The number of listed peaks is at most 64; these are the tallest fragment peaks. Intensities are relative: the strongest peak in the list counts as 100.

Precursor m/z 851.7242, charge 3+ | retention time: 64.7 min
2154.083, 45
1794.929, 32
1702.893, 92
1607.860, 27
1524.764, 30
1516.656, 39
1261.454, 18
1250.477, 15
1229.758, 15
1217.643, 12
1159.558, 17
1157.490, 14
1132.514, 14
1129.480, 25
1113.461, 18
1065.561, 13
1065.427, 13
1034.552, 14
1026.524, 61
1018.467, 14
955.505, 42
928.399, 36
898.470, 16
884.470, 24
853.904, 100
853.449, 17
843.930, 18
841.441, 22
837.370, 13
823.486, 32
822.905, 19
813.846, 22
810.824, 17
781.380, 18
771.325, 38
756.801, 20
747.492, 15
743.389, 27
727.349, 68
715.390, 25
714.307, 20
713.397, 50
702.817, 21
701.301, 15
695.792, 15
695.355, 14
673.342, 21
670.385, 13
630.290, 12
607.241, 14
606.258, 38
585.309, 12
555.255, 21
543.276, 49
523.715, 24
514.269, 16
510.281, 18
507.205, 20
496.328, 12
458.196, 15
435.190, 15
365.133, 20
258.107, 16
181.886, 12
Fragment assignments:
y7 713.397
y9 +GA 841.441
y10 +G 898.470
y11 +G 955.505
y12 +A 1026.524
y17^2 727.349
y18 +A 1524.764
b8 928.399
b11 +TAG 1157.490
b5-17 606.258
internal-GEA 258.107
Proposed sequence: SM[Oxidation]FLQM[Oxidation]GTTAGPSGEAGGGAGLAEAPR
Certainty: fairly confident, 90%
PTMs: oxidation on M2 and oxidation on M6 | Calculated mass: 2552.1635 Da | Mass error: -5.0 ppm | Explained intensity: 25% | Bond coverage: 9 of 26 | Protein match: Neurabin-2 (PPP1R9B, Q96SB3) | Precursor neutral mass: 2552.151 Da

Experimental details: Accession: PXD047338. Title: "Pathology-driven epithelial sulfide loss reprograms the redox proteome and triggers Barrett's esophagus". Organism(s): Homo sapiens. Experimental condition: material: esophageal biopsy. Proteolysis was carried out with trypsin. Instrument used: timsTOF Pro 2.